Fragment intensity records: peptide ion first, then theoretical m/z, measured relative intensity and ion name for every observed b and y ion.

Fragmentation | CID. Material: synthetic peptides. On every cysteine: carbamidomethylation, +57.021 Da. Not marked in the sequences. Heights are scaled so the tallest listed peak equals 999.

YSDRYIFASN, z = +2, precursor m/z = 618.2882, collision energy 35
220.09	308	y2
251.10	15	b2
291.13	150	y3
366.13	10	b3
438.20	549	y4
473.23	14	b7^2
508.75	133	b8^2
522.23	49	b4
536.76	4	y9^2
551.28	53	y5
552.26	357	b9^2
685.29	76	b5
714.35	30	y6
798.38	999	b6
870.45	23	y7
945.45	595	b7
985.47	30	y8
1016.48	822	b8
1072.51	12	y9
1103.52	365	b9

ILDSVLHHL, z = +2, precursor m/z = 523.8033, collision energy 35
227.18	200	b2
260.16	2	y4^2
269.16	284	y2
309.69	7	y5^2
342.20	117	b3
353.21	24	y6^2
406.22	175	y3
410.72	298	y7^2
429.23	43	b4
458.26	260	b8^2
467.26	615	y8^2
519.30	2	y4
528.30	15	b5
618.37	112	y5
641.39	28	b6
705.40	254	y6
778.45	64	b7
820.43	999	y7
915.50	38	b8
933.52	85	y8

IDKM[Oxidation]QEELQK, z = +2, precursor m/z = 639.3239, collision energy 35
229.12	18	b2
275.17	41	y2
323.67	2	y5^2
357.21	57	b3
388.26	155	y3
445.70	9	b7^2
461.22	12	y7^2
502.24	14	b8^2
504.25	73	b4
517.30	264	y4
525.27	999	y8^2
566.27	45	b9^2
582.78	418	y9^2
632.31	60	b5
646.34	47	y5
761.35	136	b6
774.40	231	y6
890.39	138	b7
921.43	421	y7
1003.48	115	b8
1049.53	31	y8
1131.54	170	b9
1164.56	14	y9

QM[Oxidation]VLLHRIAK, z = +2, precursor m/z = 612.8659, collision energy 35
218.15	84	y2
276.10	82	b2
312.70	15	y5^2
331.23	117	y3
369.24	51	y6^2
375.17	50	b3
425.78	87	y7^2
447.75	66	b7^2
475.32	80	y8^2
487.34	293	y4
488.25	218	b4
504.29	259	b8^2
539.81	895	b9^2
548.84	999	y9^2
601.34	280	b5
624.39	683	y5
737.48	332	y6
738.40	258	b6
850.56	205	y7
894.50	103	b7
949.63	251	y8
1007.58	143	b8
1078.62	155	b9
1096.67	72	y9

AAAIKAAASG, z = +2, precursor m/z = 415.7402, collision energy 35
143.08	263	b2
163.07	181	y2
214.12	188	b3
228.15	38	b5^2
234.11	142	y3
299.19	190	b7^2
305.15	27	y4
327.20	350	b4
334.71	53	b8^2
344.70	383	y8^2
376.18	143	y5
378.22	850	b9^2
380.22	128	y9^2
455.30	35	b5
504.28	537	y6
526.33	45	b6
597.37	292	b7
617.36	344	y7
668.41	394	b8
688.40	999	y8
755.44	46	b9
759.44	34	y9

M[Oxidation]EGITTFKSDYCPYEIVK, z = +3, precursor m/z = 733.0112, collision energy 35
246.18	41	y2
277.09	94	b2
326.19	75	y5^2
334.11	95	b3
359.27	126	y3
374.72	131	y6^2
447.19	155	b4
488.31	205	y4
506.24	74	b9^2
536.26	65	y8^2
645.29	441	b11^2
649.29	194	b6
651.37	234	y5
701.34	999	y11^2
748.42	279	y6
774.87	97	y12^2
796.35	106	b7
825.40	323	y13^2
875.92	942	y14^2
908.45	248	y7
924.45	137	b8
932.46	267	y15^2
960.97	736	y16^2
976.43	160	b16^2
1025.50	257	y17^2
1025.96	257	b17^2
1071.52	87	y8
1126.51	48	b10
1186.54	43	y9
1289.57	16	b11

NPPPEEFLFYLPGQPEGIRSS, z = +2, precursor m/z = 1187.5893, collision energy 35
349.18	2	y3
462.27	2	y4
519.29	30	y5
535.25	4	b5
648.33	9	y6
664.29	11	b6
725.87	1	y13^2
745.38	152	y7
811.36	14	b7
873.44	11	y8
920.47	1	y16^2
924.45	31	b8
930.46	17	y9
1027.52	586	y10
1033.52	13	y18^2
1071.51	33	b9
1082.04	999	y19^2
1091.55	12	b19^2
1130.57	594	y20^2
1140.60	165	y11
1234.58	79	b10
1303.66	100	y12
1347.66	146	b11
1444.71	3	b12
1450.73	72	y13
1501.74	5	b13
1563.82	33	y14
1629.79	46	b14
1710.89	20	y15
1839.93	10	y16
1855.89	4	b16
1912.91	1	b17
1968.97	1	y17

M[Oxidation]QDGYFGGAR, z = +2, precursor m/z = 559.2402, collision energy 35
175.12	27	y1
246.16	22	y2
254.14	4	y5^2
276.10	211	b2
303.18	79	y3
335.67	2	y6^2
360.20	480	y4
364.18	2	y7^2
391.13	173	b3
448.15	59	b4
485.72	11	y9^2
507.27	638	y5
611.21	127	b5
670.33	159	y6
727.35	620	y7
758.28	90	b6
815.30	19	b7
842.38	999	y8
872.32	9	b8
943.36	29	b9
970.44	59	y9

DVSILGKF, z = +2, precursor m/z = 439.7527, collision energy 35
166.09	232	y1
215.10	322	b2
289.19	1	y5^2
294.18	32	y2
302.13	85	b3
332.71	31	y6^2
351.20	435	y3
357.21	70	b7^2
382.24	7	y7^2
415.22	136	b4
464.29	429	y4
528.30	306	b5
577.37	124	y5
585.32	44	b6
664.40	999	y6
713.42	392	b7
763.47	1	y7

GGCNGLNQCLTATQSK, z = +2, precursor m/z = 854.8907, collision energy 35
275.08	17	b3
362.20	49	y3
389.12	64	b4
446.15	63	b5
463.25	446	y4
534.29	389	y5
559.23	83	b6
575.78	31	y10^2
635.34	999	y6
673.27	113	b7
717.85	40	y13^2
748.42	200	y7
797.87	84	y14^2
801.33	496	b8
826.38	36	y15^2
908.45	405	y8
961.36	45	b9
1036.51	265	y9
1074.45	165	b10
1150.55	719	y10
1175.49	181	b11
1246.53	169	b12
1263.64	132	y11
1320.66	117	y12
1347.58	145	b13
1434.70	150	y13
1475.64	65	b14
1562.67	85	b15

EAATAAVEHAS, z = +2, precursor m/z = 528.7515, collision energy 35
177.09	25	y2
201.09	32	b2
272.12	41	b3
307.15	1	y6^2
314.15	165	y3
373.17	68	b4
393.19	73	y8^2
428.71	73	y9^2
440.71	53	b9^2
443.19	533	y4
444.21	205	b5
464.23	6	y10^2
476.23	193	b10^2
515.25	73	b6
542.26	831	y5
613.29	999	y6
614.31	359	b7
684.33	572	y7
743.36	36	b8
785.38	211	y8
856.42	128	y9
880.42	46	b9
927.45	5	y10
951.45	12	b10

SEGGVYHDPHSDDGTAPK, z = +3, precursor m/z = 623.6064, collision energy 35
208.63	1	y4^2
217.08	9	b2
237.14	1	y5^2
244.17	25	y2
274.10	1	b3
315.20	3	y3
331.12	2	b4
352.17	1	y7^2
416.25	7	y4
423.17	2	b8^2
430.19	7	b5
464.21	35	y9^2
471.70	1	b9^2
473.27	19	y5
512.74	999	y10^2
540.23	14	b10^2
570.25	12	y11^2
583.75	18	b11^2
588.30	36	y6
593.26	10	b6
638.78	13	y12^2
641.26	12	b12^2
698.77	17	b13^2
703.33	10	y7
720.31	67	y13^2
727.28	4	b14^2
730.32	6	b7
769.85	8	y14^2
790.36	74	y8
813.33	21	b16^2
826.87	189	y16^2
845.34	588	b8
861.85	3	b17^2
891.39	2	y17^2
927.42	3	y9
942.40	2	b9
1024.47	11	y10
1139.50	3	y11
1276.56	1	y12
1281.51	1	b12

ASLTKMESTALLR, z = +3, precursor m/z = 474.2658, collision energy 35
144.61	2	y2^2
159.08	167	b2
175.12	285	y1
201.15	122	y3^2
236.67	47	y4^2
251.16	91	b5^2
272.16	172	b3
287.19	111	y5^2
288.20	301	y2
330.71	124	y6^2
373.21	620	b4
381.20	176	b7^2
395.23	294	y7^2
401.29	639	y3
424.71	217	b8^2
472.32	20	y4
475.24	7	b9^2
510.76	321	b10^2
524.79	174	y9^2
567.30	135	b11^2
573.37	227	y5
575.32	796	y10^2
623.84	160	b12^2
631.86	999	y11^2
632.34	873	b6
660.40	153	y6
675.38	299	y12^2
761.39	111	b7
789.45	41	y7
848.42	52	b8
920.49	3	y8
949.47	21	b9
1020.50	11	b10
1133.59	3	b11
1149.63	2	y10